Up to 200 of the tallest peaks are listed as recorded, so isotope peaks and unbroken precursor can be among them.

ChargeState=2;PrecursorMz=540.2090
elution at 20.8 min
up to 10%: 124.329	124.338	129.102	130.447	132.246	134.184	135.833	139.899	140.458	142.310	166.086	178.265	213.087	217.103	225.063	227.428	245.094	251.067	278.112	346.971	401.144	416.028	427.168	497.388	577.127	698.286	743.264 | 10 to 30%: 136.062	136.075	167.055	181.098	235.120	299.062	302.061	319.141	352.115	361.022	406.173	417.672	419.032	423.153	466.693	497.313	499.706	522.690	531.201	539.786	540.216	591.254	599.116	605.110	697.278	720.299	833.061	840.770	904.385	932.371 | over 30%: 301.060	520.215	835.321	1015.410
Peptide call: M(+15.99)PDEANSHY, probability 0.99
Chemical formula: C44H62N12O18S
Calculated mass: 1078.4026 Da
Mass error: +0.8 ppm
Share of listed intensity explained: 33%
Source protein: Alpha-mannosidase 2x (MAN2A2, P49641)
Position in protein: 252-260
Species: Homo sapiens
Residues whose order the peaks leave open: H8-Y9
Ion assignments: {"319.141": "y2", "406.173": "y3", "520.215": "y4", "591.254": "y5", "720.299": "y6", "835.321": "y7", "932.371": "y8", "466.693": "y8++", "245.094": "b2", "181.098": "b2-CH4SO", "697.278": "b7-CH4SO", "743.264": "b7-H2O", "217.103": "a2", "531.201": "prec-H2O++", "136.075": "Y immonium", "698.286": "b7-CH4SO isotope"}

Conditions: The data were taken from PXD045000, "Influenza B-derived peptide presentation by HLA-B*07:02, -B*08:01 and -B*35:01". The sample derives from Homo sapiens. Cryomilled cell lysis, HLA-I immunoaffinity purification with W6/32, acid elution, RP-HPLC fractionation pooled into 9 pools, iRT peptides spiked; DDA LC-MS/MS on Q Exactive Plus. The sample: strain: C1R.B*35:01; material: B-lymphoblastoid cells; genotype: transfected with HLA-B*35:01; treatment: uninfected; extract: HLA class I peptides immunopurified with W6/32 antibody; fraction: pool 7. No protease digestion was performed before the peptides were measured.